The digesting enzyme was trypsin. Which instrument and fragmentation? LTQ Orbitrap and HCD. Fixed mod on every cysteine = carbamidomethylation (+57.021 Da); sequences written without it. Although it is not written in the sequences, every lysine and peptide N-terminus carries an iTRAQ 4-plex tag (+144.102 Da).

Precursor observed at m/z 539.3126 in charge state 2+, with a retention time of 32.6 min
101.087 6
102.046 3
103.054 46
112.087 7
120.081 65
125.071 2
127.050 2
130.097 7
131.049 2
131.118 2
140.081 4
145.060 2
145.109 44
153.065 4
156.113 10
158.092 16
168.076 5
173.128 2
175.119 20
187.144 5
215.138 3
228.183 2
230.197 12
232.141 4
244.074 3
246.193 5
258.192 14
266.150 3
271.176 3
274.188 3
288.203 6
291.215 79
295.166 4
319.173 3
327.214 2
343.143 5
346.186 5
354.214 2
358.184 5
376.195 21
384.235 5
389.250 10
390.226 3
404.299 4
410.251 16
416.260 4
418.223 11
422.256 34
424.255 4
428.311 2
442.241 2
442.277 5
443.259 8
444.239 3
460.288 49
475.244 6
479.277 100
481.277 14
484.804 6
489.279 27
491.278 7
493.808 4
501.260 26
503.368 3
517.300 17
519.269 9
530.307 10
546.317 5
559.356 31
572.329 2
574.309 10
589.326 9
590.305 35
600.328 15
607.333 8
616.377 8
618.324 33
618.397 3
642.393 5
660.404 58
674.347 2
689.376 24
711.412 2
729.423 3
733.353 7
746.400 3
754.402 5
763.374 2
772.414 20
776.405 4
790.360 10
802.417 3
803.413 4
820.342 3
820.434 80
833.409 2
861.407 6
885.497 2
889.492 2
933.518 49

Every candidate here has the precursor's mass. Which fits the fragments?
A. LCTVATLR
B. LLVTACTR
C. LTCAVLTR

Answer: A

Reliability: almost certain
Ions assigned: 112.087 immonium R-NH3, 145.109 cleaved tag, 158.092 y1-NH3, 175.119 y1, 230.197 a1, 258.192 b1, 271.176 y2-NH3, 288.203 y2, 389.250 y3, 390.226 a2, 418.223 b2, 442.277 y4-H2O, 443.259 y4-NH3, 460.288 y4, 491.278 a3, 501.260 b3-H2O, 519.269 b3, 530.307 prec-H2O++, 559.356 y5, 600.328 b4-H2O, 642.393 y6-H2O, 660.404 y6, 689.376 b5, 772.414 b6-H2O, 802.417 y7-H2O, 803.413 y7-NH3, 820.434 y7, 885.497 b7-H2O